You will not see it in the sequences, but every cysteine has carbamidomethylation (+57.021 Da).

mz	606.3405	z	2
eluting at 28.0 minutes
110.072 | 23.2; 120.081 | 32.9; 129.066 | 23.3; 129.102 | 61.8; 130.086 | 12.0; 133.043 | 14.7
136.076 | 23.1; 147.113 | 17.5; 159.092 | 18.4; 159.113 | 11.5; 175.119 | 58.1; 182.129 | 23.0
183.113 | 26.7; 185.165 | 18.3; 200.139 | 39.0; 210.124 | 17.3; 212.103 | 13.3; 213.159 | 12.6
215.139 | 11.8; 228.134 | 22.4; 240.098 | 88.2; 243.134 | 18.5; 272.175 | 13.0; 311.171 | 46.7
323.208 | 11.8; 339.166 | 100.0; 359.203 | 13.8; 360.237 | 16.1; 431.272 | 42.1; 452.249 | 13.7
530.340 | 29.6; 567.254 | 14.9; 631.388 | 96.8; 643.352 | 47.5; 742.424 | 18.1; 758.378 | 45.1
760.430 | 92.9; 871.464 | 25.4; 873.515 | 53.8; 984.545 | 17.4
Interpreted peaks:
y1 175.119
y3 360.237
y4 431.272
y5 530.340
y6 631.388
y7 760.430
y8 873.515
b2 240.098
b3 339.166
b4 452.249
y7-H2O 742.424
a2 212.103
a3 311.171
int AG 129.066
int VL-CO 185.165
int QV-CO 200.139
int VL 213.159
int LE-CO 215.139
int QV 228.134
int LE 243.134
Proposed peptide: (-17.03)-QQVLETVAGKR (confidence 99%)
Modified residues: cyclisation to pyroglutamate on the N-terminus
Calculated monoisotopic mass: 1210.6670 Da
Error: -0.4 ppm
Intensity explained: 63%
Backbone bonds with an ion: 8 of 10
Species: Homo sapiens
Measured neutral mass: 1210.666 Da

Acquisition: The biological source of the sample is Homo sapiens. Primary human umbilical vein endothelial cells (HUVECs) were inflammatory stimulated, and their secretome was profiled by shotgun proteomics to find induced cytokines and chemokines. These candidates were then used to build a targeted MRM assay. This dataset holds the shotgun runs of supernatants from interleukin-1 beta stimulated cells. Recorded for this sample: strain: HUVEC (primary human umbilical vein endothelial cells); material: cell culture supernatant (secretome); treatment: interleukin-1 beta; method: shotgun LC-MS/MS, Q Exactive. The digest was prepared with trypsin. Fragment ions were generated by HCD.